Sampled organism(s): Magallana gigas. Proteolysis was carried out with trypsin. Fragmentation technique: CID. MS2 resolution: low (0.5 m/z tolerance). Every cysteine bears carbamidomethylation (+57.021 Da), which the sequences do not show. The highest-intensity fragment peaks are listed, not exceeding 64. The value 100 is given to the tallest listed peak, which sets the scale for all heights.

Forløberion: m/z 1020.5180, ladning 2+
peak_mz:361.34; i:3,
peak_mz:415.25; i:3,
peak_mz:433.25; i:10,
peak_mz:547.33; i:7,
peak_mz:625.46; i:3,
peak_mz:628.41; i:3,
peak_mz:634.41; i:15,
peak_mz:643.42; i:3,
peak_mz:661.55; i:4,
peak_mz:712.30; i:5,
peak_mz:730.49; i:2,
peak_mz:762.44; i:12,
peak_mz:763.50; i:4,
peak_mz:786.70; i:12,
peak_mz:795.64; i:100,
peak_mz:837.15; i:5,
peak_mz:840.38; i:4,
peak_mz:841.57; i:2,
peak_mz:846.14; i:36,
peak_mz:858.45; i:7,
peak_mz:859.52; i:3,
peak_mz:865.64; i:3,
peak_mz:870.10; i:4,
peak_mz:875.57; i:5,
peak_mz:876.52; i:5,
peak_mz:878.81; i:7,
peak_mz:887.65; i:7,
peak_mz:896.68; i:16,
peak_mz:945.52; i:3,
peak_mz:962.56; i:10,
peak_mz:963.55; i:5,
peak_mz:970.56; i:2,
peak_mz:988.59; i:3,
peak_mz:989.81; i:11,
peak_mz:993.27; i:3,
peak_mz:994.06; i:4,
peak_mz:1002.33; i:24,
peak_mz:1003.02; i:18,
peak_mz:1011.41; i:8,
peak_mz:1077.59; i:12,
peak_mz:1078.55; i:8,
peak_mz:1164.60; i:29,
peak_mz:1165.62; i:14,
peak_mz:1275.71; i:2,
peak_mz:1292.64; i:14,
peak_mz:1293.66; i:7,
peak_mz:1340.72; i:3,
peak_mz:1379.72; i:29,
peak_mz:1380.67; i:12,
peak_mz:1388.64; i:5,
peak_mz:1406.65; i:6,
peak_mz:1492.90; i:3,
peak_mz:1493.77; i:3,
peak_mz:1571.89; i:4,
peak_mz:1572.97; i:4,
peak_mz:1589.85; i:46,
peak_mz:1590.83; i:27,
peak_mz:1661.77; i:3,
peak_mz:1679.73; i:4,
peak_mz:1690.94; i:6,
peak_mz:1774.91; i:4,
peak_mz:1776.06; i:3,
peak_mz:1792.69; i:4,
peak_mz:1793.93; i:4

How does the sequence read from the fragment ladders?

Precursor m/z = 1020.5180, charge = 2+, neutral mass = 2039.021 Da.

y ions in order from the C-terminus, measured from water plus a proton (19.018):
y(n) 361.34: +342.32 = a gap (could be R + W, in either order)
y(n) 547.33: +185.99 = W
y(n) 634.41: +87.08 = S
y(n) 762.44: +128.03 = K/Q
y(n) 875.57: +113.13 = L/I
y(n) 962.56: +86.99 = S
y(n) 1077.59: +115.03 = D
y(n) 1164.60: +87.01 = S
y(n) 1292.64: +128.04 = K/Q
y(n) 1379.72: +87.08 = S
y(n) 1492.90: +113.18 = L/I
y(n) 1589.85: +96.95 = P
y(n) 1690.94: +101.09 = T
From the last y ion to the intact peptide (MH+): 349.09 = a gap (could be W + Y, in either order)

For the b series, read from the N-terminus and start from a proton (1.007):
b(n) 876.52: +875.51 = a gap of unknown composition
b(n) 963.55: +87.03 = S
b(n) 1078.55: +115.00 = D
b(n) 1406.65: +328.10 = a gap of unknown composition
b(n) 1493.77: +87.12 = S
b(n) 1679.73: +185.96 = W
From the final b ion to the full peptide (MH+, water subtracted): 342.29 = a gap (could be R + W, in either order)

Sequence with mass gaps: [349.09]TPLS(K/Q)SDSL(K/Q)SW[342.32]. Leu and Ile weigh the same, so both are written L.

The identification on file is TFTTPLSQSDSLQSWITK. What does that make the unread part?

349.09 = TFT (calculated 349.164)
342.32 = ITK (calculated 342.227)
Its calculated mass is 2039.021 Da, and the precursor gives 2039.021.

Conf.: near certain
Explained peaks:
y3 361.34
b4-H2O 433.25
y4 547.33
y5 634.41
b6-H2O 643.42
b7-H2O 730.49
y6 762.44
y6+i 763.50
y14-H2O(2+) 786.70
y14(2+) 795.64
y15(2+) 846.14
y7 875.57
b8 876.52
y16(2+) 896.68
y8 962.56
b9 963.55
prec-H2O(2+) 1011.41
y9 1077.59
b10 1078.55
y10 1164.60
y11-NH3 1275.71
y11 1292.64
y11+i 1293.66
y12 1379.72
y12+i 1380.67
b13-H2O 1388.64
b13 1406.65
y13 1492.90
b14 1493.77
y14-H2O 1571.89
y14-H2O+i 1572.97
y14 1589.85
y14+i 1590.83
b15-H2O 1661.77
b15 1679.73
y15 1690.94